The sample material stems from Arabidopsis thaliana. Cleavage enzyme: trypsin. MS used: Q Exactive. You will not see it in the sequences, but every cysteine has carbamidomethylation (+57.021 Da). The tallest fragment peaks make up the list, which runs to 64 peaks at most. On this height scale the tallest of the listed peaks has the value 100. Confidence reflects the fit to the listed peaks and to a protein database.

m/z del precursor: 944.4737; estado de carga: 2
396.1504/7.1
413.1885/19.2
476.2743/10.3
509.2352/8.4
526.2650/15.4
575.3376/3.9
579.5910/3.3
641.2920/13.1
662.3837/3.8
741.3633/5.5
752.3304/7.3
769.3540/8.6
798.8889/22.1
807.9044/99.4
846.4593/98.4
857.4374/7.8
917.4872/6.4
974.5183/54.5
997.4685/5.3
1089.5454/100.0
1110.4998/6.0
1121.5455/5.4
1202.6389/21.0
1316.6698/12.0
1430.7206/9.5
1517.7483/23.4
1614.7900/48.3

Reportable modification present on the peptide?
None to report.

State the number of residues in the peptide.
The peptide has 19 residues.

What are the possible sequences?
SSVPSNNIDGAPSSVELSK
Conf.: 0.99
Also possible: none

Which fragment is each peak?
476.2743 y(4); 526.2650 internal-PSNNI; 575.3376 y(5); 641.2920 internal-PSNNID; 662.3837 y(6); 798.8889 y(16)-H2O++; 807.9044 y(16)++; 846.4593 y(8); 857.4374 y(17)++; 917.4872 y(9); 974.5183 y(10); 1089.5454 y(11); 1202.6389 y(12); 1316.6698 y(13); 1430.7206 y(14); 1517.7483 y(15); 1614.7900 y(16)

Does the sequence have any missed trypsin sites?
Zero.